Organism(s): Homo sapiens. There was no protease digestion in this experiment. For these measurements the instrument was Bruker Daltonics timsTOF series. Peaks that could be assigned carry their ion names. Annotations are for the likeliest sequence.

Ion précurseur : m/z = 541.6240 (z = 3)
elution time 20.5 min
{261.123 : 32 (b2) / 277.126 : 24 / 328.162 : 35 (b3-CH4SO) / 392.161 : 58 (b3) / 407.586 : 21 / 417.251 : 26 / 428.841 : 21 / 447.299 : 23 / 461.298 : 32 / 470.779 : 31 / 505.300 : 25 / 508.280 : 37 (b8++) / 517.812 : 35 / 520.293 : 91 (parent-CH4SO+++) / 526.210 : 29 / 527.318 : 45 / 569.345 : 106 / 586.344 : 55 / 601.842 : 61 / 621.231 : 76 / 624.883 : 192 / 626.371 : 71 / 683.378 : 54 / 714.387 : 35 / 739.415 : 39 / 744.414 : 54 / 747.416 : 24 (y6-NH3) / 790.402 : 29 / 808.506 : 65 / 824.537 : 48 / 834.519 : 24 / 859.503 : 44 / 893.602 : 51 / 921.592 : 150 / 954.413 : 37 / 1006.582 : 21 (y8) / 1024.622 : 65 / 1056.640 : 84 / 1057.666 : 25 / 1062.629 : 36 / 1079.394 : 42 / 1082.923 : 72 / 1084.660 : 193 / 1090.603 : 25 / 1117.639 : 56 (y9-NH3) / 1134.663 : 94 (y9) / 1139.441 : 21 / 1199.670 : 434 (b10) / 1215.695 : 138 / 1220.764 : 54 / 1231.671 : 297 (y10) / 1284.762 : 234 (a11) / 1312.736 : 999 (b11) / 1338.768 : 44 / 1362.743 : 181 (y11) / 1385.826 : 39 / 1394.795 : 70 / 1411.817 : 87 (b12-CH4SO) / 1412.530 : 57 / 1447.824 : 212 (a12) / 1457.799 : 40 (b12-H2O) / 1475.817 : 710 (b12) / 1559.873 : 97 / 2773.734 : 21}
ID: M[+15.9949]LMPKKNRIAIYE
Est. probability: 98%
PTMs: oxidation on M1
Monoisotopic mass: 1621.8684 Da
Backbone bonds with an ion: 8 of 12
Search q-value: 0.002
Protein match: Small ribosomal subunit protein eS10 (RPS10, P46783)
Position in protein: 1-13
Organism: Homo sapiens
Observed mass: 1621.850 Da
Residues the ladder does not order: M1-L2, K6-R8, I9-A10